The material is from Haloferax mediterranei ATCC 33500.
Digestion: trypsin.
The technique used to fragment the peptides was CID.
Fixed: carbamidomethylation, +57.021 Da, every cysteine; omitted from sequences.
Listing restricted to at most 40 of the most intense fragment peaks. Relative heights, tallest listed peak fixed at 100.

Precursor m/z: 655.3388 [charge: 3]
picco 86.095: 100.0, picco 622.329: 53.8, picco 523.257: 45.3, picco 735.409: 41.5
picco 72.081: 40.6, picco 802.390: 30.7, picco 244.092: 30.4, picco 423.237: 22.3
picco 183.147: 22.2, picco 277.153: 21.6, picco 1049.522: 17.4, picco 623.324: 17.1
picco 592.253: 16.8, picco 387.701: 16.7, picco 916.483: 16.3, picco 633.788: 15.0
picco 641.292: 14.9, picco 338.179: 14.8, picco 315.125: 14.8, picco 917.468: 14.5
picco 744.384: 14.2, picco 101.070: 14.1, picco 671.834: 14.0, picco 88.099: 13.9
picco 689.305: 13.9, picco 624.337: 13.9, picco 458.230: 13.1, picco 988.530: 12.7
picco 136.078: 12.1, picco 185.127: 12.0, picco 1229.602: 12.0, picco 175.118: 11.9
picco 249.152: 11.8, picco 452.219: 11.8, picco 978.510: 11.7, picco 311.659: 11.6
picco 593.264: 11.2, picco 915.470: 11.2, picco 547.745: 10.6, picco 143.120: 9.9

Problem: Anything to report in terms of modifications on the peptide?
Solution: No, nothing to report.

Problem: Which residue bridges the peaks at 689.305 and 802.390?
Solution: With a residue mass of 113.084, leucine or isoleucine (L/I) matches the gap of 113.085.

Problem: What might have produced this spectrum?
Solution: IYAEDPLLADQLVANYR
ID confidence: very strong, 99%

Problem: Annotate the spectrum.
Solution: 72.081 is Imm-V, 86.095 is Imm-L/I, 101.070 is Imm-Q, 136.078 is Imm-Y, 175.118 is y1, 185.127 is internal LA, 244.092 is internal DQ, 249.152 is a2, 277.153 is b2, 315.125 is internal ADQ, 338.179 is y2, 452.219 is y3, 523.257 is y4, 592.253 is b5, 622.329 is y5, 689.305 is b6, 735.409 is y6, 744.384 is y13^2, 802.390 is b7, 915.470 is b8, 978.510 is y8, 1049.522 is y9, 1229.602 is b11

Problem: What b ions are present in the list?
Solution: b2, b5, b6, b7, b8 and b11.

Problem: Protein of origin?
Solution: Alkylhydroperoxidase (HFX_1239, I3R3Z2), residues 96 to 112.

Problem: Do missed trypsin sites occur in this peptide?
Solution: None present.